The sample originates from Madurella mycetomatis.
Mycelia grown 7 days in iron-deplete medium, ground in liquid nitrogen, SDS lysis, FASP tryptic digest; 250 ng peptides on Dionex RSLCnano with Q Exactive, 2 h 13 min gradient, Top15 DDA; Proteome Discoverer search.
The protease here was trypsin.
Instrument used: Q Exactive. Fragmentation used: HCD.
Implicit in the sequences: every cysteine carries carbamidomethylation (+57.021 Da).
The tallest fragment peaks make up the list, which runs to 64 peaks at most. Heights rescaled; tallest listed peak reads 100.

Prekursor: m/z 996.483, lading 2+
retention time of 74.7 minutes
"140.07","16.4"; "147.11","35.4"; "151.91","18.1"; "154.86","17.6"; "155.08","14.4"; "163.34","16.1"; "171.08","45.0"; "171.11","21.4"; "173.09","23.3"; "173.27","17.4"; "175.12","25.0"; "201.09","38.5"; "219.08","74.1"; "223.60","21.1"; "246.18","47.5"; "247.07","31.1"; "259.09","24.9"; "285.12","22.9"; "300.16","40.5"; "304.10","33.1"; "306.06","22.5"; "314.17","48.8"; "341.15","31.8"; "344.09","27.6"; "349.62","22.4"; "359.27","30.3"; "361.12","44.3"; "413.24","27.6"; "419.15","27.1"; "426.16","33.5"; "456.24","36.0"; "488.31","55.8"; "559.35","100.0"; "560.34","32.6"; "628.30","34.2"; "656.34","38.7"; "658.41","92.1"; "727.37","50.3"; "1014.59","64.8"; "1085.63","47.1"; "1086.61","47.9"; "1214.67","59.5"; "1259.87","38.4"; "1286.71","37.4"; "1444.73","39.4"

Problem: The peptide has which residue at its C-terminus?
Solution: Lysine (K)

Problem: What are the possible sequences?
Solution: DMGGSTGTAEAGDAIVAELVK
ID confidence: 99%

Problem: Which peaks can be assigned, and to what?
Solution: y1 at 147.11, internal TA-H2O at 155.08, internal VA at 171.11, internal TA at 173.09, internal AE at 201.09, a2 at 219.08, y2 at 246.18, b2 at 247.07, internal DAI at 300.16, b3 at 304.10, internal AEL at 314.17, y3 at 359.27, b4 at 361.12, internal IVAE at 413.24, y4 at 488.31, y5 at 559.35, y6 at 658.41, y10 at 1014.59, y11 at 1085.63, y12 at 1214.67

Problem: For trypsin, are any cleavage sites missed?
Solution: The peptide contains none.

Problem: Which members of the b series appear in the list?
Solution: b2, b3 and b4.